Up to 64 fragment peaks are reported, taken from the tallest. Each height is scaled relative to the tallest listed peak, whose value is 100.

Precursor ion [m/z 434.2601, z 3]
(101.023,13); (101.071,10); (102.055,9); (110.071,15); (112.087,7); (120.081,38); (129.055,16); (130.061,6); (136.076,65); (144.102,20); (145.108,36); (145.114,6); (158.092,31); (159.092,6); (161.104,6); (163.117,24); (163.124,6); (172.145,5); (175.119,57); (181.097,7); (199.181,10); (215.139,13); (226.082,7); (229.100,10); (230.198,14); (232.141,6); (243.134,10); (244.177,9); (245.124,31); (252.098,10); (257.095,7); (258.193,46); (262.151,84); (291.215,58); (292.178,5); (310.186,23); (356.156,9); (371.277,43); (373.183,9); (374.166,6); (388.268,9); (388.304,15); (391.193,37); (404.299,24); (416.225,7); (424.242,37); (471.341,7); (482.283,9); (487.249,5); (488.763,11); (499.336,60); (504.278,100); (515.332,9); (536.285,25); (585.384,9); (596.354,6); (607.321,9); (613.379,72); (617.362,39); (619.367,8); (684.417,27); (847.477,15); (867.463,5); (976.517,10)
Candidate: (itraq4)-LIQNAIIESR, probability 99%
Chemical formula: C54[13C]3H101N16[15N]O17; Cleavages seen: 9 of 9; Species: Mus musculus
Ions assigned: immonium Q (101.07); immonium E (102.06); immonium R-NH3 (112.09); cleaved tag (145.11); y(1)-NH3+ (158.09); y(1)+ (175.12); IE-CO internal (215.14); a(1)+ (230.20); IE internal (243.13); y(2)-NH3+ (245.12); b(1)+ (258.19); y(2)+ (262.15); b(2)+ (371.28); y(3)-H2O+ (373.18); y(3)-NH3+ (374.17); y(3)+ (391.19); a(3)+ (471.34); y(4)-NH3+ (487.25); b(3)+ (499.34); y(4)+ (504.28); a(4)+ (585.38); b(4)-NH3+ (596.35); b(4)+ (613.38); y(5)+ (617.36); b(5)+ (684.42)

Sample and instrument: The sample was obtained from Mus musculus. Experimental condition: material: sperm; itraq mix: Cmtm4 knockout and wild type. Cleavage enzyme: trypsin. The mass spectrometer was Q Exactive.